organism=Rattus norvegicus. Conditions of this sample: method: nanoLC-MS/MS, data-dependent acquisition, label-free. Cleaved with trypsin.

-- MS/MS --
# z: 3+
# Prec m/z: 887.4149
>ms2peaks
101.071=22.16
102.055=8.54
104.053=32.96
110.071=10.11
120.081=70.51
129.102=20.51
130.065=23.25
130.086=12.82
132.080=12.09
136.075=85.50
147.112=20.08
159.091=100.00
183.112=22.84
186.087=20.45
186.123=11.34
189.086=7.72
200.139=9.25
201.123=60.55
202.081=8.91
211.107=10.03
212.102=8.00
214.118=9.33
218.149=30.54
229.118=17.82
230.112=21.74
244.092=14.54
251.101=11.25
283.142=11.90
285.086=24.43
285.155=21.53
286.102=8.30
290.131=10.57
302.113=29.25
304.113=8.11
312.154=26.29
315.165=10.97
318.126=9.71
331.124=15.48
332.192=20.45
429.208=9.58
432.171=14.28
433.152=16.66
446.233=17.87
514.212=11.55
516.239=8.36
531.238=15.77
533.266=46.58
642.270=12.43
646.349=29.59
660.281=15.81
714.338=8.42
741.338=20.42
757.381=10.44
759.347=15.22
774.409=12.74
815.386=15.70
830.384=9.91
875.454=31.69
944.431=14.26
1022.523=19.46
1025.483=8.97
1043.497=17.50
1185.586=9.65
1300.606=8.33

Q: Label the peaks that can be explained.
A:
  147.112 y1 +K
  218.149 y2 +A
  332.192 y3 +N
  446.233 y4 +N
  533.266 y5 +S
  646.349 y6 +L
  774.409 y7 +Q
  875.454 y8 +T
  1022.523 y9 +F
  1185.586 y10 +Y
  1300.606 y11 +D
  229.118 b2 +EV
  660.281 b6
  759.347 b7 +V
  830.384 b8 +A
  944.431 b9 +N
  1043.497 b10 +V
  129.102 y1-H2O
  130.086 y1-NH3
  200.139 y2-H2O
  315.165 y3-NH3
  429.208 y4-NH3
  516.239 y5-NH3
  757.381 y7-NH3
  211.107 b2-H2O
  312.154 b3-H2O
  514.212 b5-H2O
  642.270 b6-H2O
  741.338 b7-H2O
  1025.483 b10-H2O
  102.055 a1
  201.123 a2
  186.087 internal AN
  186.123 internal NV-CO
  189.086 internal TS
  202.081 internal SN
  212.102 internal TQ-H2O
  214.118 internal NV
  230.112 internal TQ
  244.092 internal DQ
  285.155 internal VAN
  286.102 internal TSD-H2O
  290.131 internal MW-CO
  302.113 internal WD
  304.113 internal TSD
  318.126 internal MW
  331.124 internal SDQ
  432.171 internal TSDQ
  433.152 internal MWD
  531.238 internal NVMW
  101.071 immonium Q
  104.053 immonium M
  120.081 immonium F
  136.075 immonium Y
  159.091 immonium W

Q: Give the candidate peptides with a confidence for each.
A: EVTSDQVANVMWDYFTQLSNNAK, 0.99